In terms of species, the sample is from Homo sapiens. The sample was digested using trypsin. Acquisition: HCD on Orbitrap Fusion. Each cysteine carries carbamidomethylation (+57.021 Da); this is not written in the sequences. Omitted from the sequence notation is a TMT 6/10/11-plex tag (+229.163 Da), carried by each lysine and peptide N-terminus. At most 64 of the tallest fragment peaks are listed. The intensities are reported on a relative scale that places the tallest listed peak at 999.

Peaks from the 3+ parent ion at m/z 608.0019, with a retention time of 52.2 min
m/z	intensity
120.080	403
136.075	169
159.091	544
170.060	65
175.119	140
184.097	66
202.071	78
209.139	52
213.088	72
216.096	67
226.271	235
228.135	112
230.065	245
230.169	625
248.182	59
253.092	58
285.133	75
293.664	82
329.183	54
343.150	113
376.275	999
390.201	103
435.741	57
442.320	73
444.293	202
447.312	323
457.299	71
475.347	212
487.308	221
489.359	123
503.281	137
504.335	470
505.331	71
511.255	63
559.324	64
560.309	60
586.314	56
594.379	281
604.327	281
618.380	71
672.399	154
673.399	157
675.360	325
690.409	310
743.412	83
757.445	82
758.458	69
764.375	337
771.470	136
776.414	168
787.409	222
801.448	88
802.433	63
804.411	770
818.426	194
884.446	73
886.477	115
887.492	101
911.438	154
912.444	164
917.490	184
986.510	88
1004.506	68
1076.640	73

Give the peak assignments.
y1	376.28
y2	504.34
y3	690.41
b1	390.20
b2	503.28
b3	604.33
b4	675.36
b5	804.41
b6	917.49
b7	1004.51
y2-NH3	487.31
y3-H2O	672.40
y4-NH3	801.45
y5-H2O	887.49
b3-H2O	586.31
b7-H2O	986.51
a5	776.41
int SQ	216.10
imm. W	159.09
intact tag	230.17

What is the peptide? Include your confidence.
CLTAELSQWQK
Confidence: high, 99%
Competing matches: -

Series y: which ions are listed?
y1, y2 and y3.

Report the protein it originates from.
Centromere protein K (CENPK, Q9BS16), residues 66 to 76.

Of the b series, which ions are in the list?
b1, b2, b3, b4, b5, b6 and b7.

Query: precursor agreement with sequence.
Computed m/z 608.0026, giving -1.2 ppm error.